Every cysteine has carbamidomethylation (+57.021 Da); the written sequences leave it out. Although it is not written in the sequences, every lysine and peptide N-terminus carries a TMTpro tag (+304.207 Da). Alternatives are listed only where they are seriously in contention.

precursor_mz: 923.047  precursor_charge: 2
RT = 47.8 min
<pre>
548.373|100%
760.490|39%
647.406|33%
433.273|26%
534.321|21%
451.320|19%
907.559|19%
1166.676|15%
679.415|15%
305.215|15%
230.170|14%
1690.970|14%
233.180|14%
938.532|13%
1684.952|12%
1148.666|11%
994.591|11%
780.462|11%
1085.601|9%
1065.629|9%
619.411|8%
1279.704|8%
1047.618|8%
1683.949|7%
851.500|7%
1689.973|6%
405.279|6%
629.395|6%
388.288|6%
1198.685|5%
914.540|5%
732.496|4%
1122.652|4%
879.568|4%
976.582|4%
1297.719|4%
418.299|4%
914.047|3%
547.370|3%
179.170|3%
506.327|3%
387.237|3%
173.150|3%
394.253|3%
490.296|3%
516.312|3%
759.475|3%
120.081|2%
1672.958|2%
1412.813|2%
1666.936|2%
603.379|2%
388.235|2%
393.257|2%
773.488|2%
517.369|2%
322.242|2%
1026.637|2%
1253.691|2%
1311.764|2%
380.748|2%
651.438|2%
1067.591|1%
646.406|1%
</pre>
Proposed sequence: QTLLFSATMPK (high, 99%)
PTMs: only the fixed ones
Chemical formula: C72[13C]14H143N15[15N]4O22S
Share of listed intensity explained: 78%
Backbone bonds with an ion: 10 of 10
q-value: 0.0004
From protein: Probable ATP-dependent RNA helicase DDX41 (DDX41, Q9UJV9)
Annotated peaks:
- imm. F, 120.081
- whole tag, 305.215
- a1, 405.279
- b1, 433.273
- y1, 451.320
- a2, 506.327
- b2-H2O, 516.312
- b2, 534.321
- y2, 548.373
- a3, 619.411
- b3-H2O, 629.395
- b3, 647.406
- y3, 679.415
- a4, 732.496
- b4, 760.490
- y4, 780.462
- y5, 851.500
- a5, 879.568
- b5, 907.559
- prec-H2O^2, 914.047
- prec-NH3^2, 914.540
- y6, 938.532
- b6-H2O, 976.582
- b6, 994.591
- b7-H2O, 1047.618
- b7, 1065.629
- y7-H2O, 1067.591
- y7, 1085.601
- b8-H2O, 1148.666
- b8, 1166.676
- y8, 1198.685
- b9-H2O, 1279.704
- b9, 1297.719
- y9, 1311.764
- y10, 1412.813

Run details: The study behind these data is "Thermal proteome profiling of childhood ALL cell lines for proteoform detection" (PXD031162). Sample source (organism): Homo sapiens. Experimental condition: material: cells; health: childhood B cell precursor acute lymphoblastic leukemia; extract: soluble protein after heat treatment; fraction: 56. Proteolytic enzyme: trypsin. Spectra were acquired by HCD fragmentation; the instrument was Q Exactive HF.